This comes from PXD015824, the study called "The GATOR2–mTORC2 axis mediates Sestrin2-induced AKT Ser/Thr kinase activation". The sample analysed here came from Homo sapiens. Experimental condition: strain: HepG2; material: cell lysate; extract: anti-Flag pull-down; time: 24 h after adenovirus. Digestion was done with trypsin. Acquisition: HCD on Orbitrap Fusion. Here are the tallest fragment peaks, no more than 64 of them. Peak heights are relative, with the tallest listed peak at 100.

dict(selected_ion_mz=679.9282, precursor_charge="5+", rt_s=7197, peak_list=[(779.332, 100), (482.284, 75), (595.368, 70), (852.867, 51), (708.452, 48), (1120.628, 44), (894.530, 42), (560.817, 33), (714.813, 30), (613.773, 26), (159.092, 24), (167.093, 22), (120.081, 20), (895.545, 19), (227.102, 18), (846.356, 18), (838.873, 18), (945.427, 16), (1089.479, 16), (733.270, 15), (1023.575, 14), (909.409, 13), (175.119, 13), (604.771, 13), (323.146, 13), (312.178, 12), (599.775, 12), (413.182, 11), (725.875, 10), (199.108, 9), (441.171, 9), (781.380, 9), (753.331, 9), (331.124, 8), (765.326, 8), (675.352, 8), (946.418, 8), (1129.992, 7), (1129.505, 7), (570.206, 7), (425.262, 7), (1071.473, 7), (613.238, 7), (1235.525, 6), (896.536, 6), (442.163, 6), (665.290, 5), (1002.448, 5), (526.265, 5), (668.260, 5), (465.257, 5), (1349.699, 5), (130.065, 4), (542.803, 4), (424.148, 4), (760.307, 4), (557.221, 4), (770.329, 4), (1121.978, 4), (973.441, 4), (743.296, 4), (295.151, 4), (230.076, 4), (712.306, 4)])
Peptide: H(cam)QC(cam)SYLVGSHMAEFLQTGGDPEWLLGLHR
Confidence: tentative, 55%
Other possibilities: (cam)-HQC(cam)SYLVGSHMAEFLQTGGDPEWLLGLHR (doubtful, 20%); none of these (doubtful, 25%)
Neutral mass: 3394.605 Da
Annotated peaks for the leading candidate: 120.081 [imm F] | 159.092 [imm W] | 167.093 [a1] | 175.119 [y1] | 199.108 [PE-28 internal] | 227.102 [PE internal] | 230.076 [GGD internal] | 295.151 [a2] | 312.178 [y2] | 323.146 [b2] | 331.124 [TGGD internal] | 413.182 [PEW internal] | 425.262 [y3] | 465.257 [y4-17] | 482.284 [y4] | 526.265 [PEWL internal] | 560.817 [y9^2+] | 570.206 [b4] | 595.368 [y5] | 604.771 [b10-18^2+] | 613.773 [b10^2+] | 675.352 [y12^2+] | 708.452 [y6] | 714.813 [b12^2+] | 725.875 [y13^2+] | 733.270 [b5] | 770.329 [b13-18^2+] | 779.332 [b13^2+] | 846.356 [b6] | 852.867 [b14^2+] | 894.530 [y7] | 909.409 [b15^2+] | 945.427 [b7] | 973.441 [b16^2+] | 1002.448 [b8] | 1023.575 [y8] | 1071.473 [b9-18] | 1089.479 [b9] | 1120.628 [y9] | 1129.992 [b20-17^2+] | 1349.699 [y12]